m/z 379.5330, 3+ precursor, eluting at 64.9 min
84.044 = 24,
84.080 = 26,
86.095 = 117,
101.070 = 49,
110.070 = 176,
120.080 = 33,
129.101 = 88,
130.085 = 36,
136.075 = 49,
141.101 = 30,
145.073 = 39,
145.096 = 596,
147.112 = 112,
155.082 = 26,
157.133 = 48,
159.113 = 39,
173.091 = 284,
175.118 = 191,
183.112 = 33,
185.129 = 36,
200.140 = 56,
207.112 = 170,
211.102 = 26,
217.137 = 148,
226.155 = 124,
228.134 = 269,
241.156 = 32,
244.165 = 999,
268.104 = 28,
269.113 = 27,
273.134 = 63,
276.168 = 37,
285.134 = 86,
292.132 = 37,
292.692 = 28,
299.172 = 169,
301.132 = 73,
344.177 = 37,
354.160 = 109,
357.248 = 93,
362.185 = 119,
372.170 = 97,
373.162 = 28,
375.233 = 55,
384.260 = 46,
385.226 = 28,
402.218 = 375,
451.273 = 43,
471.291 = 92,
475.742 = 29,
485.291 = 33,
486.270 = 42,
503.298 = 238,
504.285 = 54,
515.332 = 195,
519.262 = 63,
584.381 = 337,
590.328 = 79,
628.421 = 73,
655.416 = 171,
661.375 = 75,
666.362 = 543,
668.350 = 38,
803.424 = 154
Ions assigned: 666.362: y5, 402.218: y6++, 503.298: y4, 175.118: y1, 110.070: imm(H), 803.424: y6, 354.160: internal SFH-H2O, 372.170: internal SFH, 519.262: y8++, 375.233: y3, 136.075: imm(Y), 101.070: imm(Q), 486.270: y4-NH3, 159.113: a2, 276.168: y2, 120.080: imm(F), 485.291: y4-H2O, 475.742: y7++, 373.162: b6-NH3++, 84.044: imm(Q-NH3)
Rank 1: VSFHYQVTR
How sure: 99%
Molecular formula: C52H77N15O14
Calculated mass: 1135.5774 Da
Intensity explained: 31%
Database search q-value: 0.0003
Observed mass: 1135.577 Da
Order taken from the database: none

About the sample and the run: Recorded for this sample: organism: Saccharomyces cerevisiae. The proteins underwent trypsin digestion. The method of fragmentation was HCD.